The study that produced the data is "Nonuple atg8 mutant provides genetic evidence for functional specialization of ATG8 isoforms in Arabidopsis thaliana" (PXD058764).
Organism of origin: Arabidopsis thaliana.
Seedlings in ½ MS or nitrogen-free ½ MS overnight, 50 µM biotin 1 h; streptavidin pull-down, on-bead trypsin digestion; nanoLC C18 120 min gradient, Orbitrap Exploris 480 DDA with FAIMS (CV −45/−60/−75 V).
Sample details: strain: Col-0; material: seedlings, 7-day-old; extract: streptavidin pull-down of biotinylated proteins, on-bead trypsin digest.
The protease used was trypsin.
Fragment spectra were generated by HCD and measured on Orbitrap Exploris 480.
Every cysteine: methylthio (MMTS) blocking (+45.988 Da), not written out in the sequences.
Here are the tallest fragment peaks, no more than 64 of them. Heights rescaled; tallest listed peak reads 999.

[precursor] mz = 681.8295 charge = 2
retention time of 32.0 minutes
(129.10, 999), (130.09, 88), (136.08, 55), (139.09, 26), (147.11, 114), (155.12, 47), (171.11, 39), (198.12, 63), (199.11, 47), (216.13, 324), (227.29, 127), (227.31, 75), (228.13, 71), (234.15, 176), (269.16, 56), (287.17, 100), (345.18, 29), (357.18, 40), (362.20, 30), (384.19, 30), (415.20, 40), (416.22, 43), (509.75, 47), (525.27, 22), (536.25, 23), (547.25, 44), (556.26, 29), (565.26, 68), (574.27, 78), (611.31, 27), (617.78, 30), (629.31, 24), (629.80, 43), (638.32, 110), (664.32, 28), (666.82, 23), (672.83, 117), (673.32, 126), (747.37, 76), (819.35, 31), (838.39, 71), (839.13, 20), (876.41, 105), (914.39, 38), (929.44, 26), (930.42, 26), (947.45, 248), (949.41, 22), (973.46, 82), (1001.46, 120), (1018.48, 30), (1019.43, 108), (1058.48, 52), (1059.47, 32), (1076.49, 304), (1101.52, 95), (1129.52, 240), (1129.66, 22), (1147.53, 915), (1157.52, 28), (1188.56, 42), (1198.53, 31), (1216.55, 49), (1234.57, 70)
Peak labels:
129.10,y1-H2O
1147.53,y10
216.13,b2
1076.49,y9
947.45,y8
1129.52,b10
234.15,y2
673.32,prec-NH3(2+)
1001.46,b9
672.83,prec-H2O(2+)
147.11,y1
638.32,y11(2+)
876.41,y7
287.17,b3
1101.52,a10
130.09,y1-NH3
973.46,a9
574.27,y10(2+)
838.39,b8
565.26,b10(2+)
198.12,b2-H2O
269.16,b3-H2O
136.08,Imm-Y
1058.48,y9-H2O
1216.55,b11
199.11,b2-NH3
416.22,b4
629.80,y11-NH3(2+)
1188.56,a11
1059.47,y9-NH3
1198.53,b11-H2O
362.20,y3
345.18,y3-NH3
556.26,b10-H2O(2+)
930.42,y8-NH3
929.44,y8-H2O
629.31,y11-H2O(2+)
525.27,y4
Shortlist: {"SKAEAESLYQSK with a sodium ion in place of a proton (+21.982 Da) (unlocalised)": "high"}
Measured neutral mass: 1361.644 Da